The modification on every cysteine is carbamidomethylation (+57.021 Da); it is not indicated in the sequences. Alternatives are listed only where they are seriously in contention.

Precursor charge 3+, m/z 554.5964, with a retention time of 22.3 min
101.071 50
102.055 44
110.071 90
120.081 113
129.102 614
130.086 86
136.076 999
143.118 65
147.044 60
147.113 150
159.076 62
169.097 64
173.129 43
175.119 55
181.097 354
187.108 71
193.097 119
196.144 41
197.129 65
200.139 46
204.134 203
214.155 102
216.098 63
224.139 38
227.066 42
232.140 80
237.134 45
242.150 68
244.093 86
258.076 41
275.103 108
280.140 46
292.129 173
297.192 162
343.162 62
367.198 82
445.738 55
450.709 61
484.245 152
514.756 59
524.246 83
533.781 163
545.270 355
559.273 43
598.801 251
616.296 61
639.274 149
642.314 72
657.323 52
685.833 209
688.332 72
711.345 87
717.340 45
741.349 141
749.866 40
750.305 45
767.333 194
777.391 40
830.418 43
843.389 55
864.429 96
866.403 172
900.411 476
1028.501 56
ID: YQSSPAKPDSSFYKG [99%]
Modifications: none; Molecular formula: C75H108N18O25; Monoisotopic mass: 1660.7733 Da; Explained intensity: 46%; Bond coverage: 9 of 14; Protein: Band 3 anion transport protein (SLC4A1, P02730); Location: 347-361; Precursor neutral mass: 1660.767 Da; Stretches of unproven order: P5-A6, P8-D9, S10-F12, K14-G15
Fragment matches: y2+ = 204.13; y3+ = 367.20; y6+ = 688.33; y8+ = 900.41; y8++ = 450.71; y9+ = 1028.50; y9++ = 514.76; y11++ = 598.80; y12++ = 642.31; y13++ = 685.83; y14++ = 749.87; b2+ = 292.13; y2-NH3+ = 187.11; y14-NH3++ = 741.35; b2-NH3+ = 275.10; internal PA = 169.10; internal AK = 200.14; internal QS = 216.10; internal PAK = 297.19; internal SSPA = 343.16; immonium Q = 101.07; immonium F = 120.08; immonium Y = 136.08

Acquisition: The sample analysed here came from Homo sapiens. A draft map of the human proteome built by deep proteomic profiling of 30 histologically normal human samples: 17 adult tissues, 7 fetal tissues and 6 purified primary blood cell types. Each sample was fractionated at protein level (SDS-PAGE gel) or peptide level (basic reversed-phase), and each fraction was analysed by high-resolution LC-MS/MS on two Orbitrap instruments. Recorded for this sample: clinical group: histologically normal; time: adult; material: lung; extract: SDS-PAGE gel protein fractionation; method: gel fractionation, LTQ Orbitrap Velos; fraction: 24. Ion dissociation was performed by HCD.